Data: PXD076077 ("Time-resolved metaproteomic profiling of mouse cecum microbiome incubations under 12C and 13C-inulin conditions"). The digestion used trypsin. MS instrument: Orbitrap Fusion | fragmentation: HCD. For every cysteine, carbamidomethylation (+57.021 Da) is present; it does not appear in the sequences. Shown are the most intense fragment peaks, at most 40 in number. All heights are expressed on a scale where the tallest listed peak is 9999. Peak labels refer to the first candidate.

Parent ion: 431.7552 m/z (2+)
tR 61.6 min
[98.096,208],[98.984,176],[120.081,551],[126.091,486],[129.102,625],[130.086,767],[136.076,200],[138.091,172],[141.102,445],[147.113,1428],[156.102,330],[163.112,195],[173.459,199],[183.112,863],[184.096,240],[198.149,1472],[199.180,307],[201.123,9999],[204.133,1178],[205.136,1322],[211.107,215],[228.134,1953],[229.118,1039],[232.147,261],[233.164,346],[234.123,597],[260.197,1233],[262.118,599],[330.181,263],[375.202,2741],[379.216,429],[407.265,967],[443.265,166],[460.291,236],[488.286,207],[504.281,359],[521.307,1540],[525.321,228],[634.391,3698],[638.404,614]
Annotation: 147.113 y1, 260.197 y2, 407.265 y3, 521.307 y4, 634.391 y5, 229.118 b2, 129.102 y1-H2O, 130.086 y1-NH3, 504.281 y4-NH3, 211.107 b2-H2O, 201.123 a2, 228.134 int. LN, 234.123 int. NF-CO, 262.118 int. NF, 375.202 int. LNF, 488.286 int. LLNF, 120.081 imm F
Proposed peptide: DLLNFIK [70%]; else EVINFIK [25%]
More than one sequence is compatible with the scan.
Measured neutral mass: 861.496 Da